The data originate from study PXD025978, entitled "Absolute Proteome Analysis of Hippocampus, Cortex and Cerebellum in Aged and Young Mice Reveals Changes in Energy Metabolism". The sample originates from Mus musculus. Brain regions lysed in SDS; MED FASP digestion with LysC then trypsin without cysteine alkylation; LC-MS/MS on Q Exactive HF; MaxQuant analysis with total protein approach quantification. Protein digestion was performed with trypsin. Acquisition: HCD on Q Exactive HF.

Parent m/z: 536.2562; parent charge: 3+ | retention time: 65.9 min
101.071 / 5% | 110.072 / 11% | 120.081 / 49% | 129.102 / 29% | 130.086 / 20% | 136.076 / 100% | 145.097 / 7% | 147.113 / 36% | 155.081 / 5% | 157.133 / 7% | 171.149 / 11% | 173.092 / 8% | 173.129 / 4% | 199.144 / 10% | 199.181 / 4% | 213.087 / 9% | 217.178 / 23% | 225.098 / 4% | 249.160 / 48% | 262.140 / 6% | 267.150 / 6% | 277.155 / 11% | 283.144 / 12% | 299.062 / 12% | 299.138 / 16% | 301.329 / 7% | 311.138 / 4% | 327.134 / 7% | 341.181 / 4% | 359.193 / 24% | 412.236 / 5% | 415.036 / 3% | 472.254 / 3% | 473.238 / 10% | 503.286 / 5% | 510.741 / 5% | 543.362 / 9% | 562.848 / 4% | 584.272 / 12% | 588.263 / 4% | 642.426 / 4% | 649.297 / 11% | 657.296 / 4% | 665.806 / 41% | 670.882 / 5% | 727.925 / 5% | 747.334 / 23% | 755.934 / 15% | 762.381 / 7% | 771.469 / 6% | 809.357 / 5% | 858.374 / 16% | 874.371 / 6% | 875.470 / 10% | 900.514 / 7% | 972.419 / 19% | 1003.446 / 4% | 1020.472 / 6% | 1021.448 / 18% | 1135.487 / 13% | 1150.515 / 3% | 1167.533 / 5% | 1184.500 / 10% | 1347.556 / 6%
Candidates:
1. IYYFFREDNPDK, near certain
Molecular formula: C76H103N17O22 | Theoretical neutral mass: 1605.7464 Da | Precursor mass error: +0.3 ppm | Intensity explained: 61% | Bonds covered: 9 of 11 | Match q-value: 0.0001 | Protein: Semaphorin-7A (Sema7a, Q9QUR8) | Protein positions: 238-249 | Protein's organism: Mus musculus | Order taken from the database: F5-E7
Peak identities: 136.08 immonium Y, 120.08 immonium F, 249.16 a2, 665.81 y10^2+, 147.11 y1, 129.10 y1-H2O, 359.19 y3, 747.33 y11^2+, 130.09 y1-NH3, 299.14 YY-CO internal, 584.27 y9^2+, 283.14 YF-CO internal, 277.16 b2, 473.24 y4, 213.09 PD internal, 327.13 YY internal, 1020.47 y8, 262.14 y2, 1167.53 y9, 510.74 y8^2+, 588.26 y5, 341.18 y3-H2O, 1003.45 y8-NH3, 657.30 y10-NH3^2+, 311.14 YF internal, 1150.52 y9-NH3